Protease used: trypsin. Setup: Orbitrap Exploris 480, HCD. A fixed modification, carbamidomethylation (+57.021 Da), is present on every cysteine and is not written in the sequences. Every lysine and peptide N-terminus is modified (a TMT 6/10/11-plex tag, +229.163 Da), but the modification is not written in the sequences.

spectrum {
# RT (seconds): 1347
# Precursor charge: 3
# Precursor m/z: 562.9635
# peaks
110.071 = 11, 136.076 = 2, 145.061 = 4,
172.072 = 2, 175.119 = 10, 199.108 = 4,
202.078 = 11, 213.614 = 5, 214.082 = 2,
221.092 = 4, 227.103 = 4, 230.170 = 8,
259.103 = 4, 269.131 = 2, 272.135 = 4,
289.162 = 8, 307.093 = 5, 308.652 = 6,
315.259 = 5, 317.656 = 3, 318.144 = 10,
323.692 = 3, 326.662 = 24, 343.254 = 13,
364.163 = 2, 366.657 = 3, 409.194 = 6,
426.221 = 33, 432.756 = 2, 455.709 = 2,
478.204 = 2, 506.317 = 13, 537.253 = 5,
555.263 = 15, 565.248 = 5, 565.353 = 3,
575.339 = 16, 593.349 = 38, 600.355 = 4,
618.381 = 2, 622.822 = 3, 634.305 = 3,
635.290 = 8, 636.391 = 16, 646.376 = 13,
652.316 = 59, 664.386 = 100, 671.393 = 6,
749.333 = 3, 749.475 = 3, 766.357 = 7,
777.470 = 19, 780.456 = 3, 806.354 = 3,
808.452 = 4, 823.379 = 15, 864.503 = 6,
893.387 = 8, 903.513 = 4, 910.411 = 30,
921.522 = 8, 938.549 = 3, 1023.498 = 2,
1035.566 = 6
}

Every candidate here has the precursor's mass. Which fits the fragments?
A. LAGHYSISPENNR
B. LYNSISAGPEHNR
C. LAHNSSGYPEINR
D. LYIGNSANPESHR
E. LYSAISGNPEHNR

Candidate E: LYSAISGNPEHNR.

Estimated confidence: 99%
Peaks accounted for: 110.071 immonium H | 136.076 immonium Y | 145.061 int. SG | 172.072 int. GN | 175.119 y1 | 199.108 int. PE-28 | 213.614 y3^2+ | 227.103 int. PE | 230.170 cleaved tag | 259.103 int. SGN | 269.131 y4-18^2+ | 272.135 y2-17 | 289.162 y2 | 315.259 a1 | 317.656 y5-18^2+ | 326.662 y5^2+ | 343.254 b1 | 364.163 int. PEH | 409.194 y3-17 | 426.221 y3 | 455.709 y8^2+ | 478.204 int. NPEH | 506.317 b2 | 537.253 y4-18 | 555.263 y4 | 565.353 a3 | 575.339 b3-18 | 593.349 b3 | 634.305 y5-18 | 635.290 y5-17 | 636.391 a4 | 646.376 b4-18 | 652.316 y5 | 664.386 b4 | 749.333 y6-17 | 749.475 a5 | 766.357 y6 | 777.470 b5 | 806.354 y7-17 | 823.379 y7 | 864.503 b6 | 893.387 y8-17 | 903.513 b7-18 | 910.411 y8 | 921.522 b7 | 1023.498 y9 | 1035.566 b8